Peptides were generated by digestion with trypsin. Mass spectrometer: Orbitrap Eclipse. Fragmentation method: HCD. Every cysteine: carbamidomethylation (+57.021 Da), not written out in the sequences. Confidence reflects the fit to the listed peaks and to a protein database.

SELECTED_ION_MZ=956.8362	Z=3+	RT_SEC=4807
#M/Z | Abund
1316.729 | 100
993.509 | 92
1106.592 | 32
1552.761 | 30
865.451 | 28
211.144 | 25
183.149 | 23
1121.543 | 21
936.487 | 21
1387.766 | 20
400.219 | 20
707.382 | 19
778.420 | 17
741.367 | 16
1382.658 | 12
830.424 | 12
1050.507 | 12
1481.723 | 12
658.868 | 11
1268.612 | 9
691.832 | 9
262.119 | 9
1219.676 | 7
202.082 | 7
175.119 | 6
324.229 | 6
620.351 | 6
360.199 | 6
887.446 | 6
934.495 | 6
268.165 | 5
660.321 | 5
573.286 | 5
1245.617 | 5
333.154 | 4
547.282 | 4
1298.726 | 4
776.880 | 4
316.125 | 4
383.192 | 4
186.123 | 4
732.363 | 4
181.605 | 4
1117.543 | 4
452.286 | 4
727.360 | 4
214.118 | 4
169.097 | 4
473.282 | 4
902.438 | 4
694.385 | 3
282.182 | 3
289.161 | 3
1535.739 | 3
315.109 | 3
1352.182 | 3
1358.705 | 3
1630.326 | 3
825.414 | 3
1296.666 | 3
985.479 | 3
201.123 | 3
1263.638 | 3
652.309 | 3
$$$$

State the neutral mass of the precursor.
Subtract 1.00728 from the m/z and multiply the result by 3: 2867.487 Da.

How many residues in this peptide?
28 residues.

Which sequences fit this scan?
KDDTLSGLGYAFNVAPLLGASASFIANR (99%)

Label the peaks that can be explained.
169.097 = int. AP; 175.119 = y(1)+; 183.149 = int. PL-CO; 186.123 = int. NV-CO; 201.123 = int. LS; 211.144 = int. PL; 214.118 = int. NV; 262.119 = int. FN; 268.165 = int. VAP; 282.182 = int. APL; 289.161 = y(2)+; 324.229 = int. PLL; 333.154 = int. AFN; 360.199 = y(3)+; 452.286 = int. PLLGA; 473.282 = y(4)+; 573.286 = b(5)+; 620.351 = y(5)+; 658.868 = y(13)++; 660.321 = b(6)+; 691.832 = b(13)++; 694.385 = y(14)++; 707.382 = y(6)+; 732.363 = b(14)-H2O++; 741.367 = b(14)++; 776.880 = b(15)++; 778.420 = y(7)+; 825.414 = b(16)++; 830.424 = b(8)+; 865.451 = y(8)+; 887.446 = b(9)+; 936.487 = y(9)+; 993.509 = y(10)+; 1050.507 = b(10)+; 1106.592 = y(11)+; 1121.543 = b(11)+; 1219.676 = y(12)+; 1268.612 = b(12)+; 1298.726 = y(13)-H2O+; 1316.729 = y(13)+; 1382.658 = b(13)+; 1387.766 = y(14)+; 1481.723 = b(14)+; 1535.739 = b(15)-NH3+; 1552.761 = b(15)+

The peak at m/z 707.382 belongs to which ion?
m/z 707.382 corresponds to y(6)+, i.e. the last 6 residues (SFIANR), charge 1+.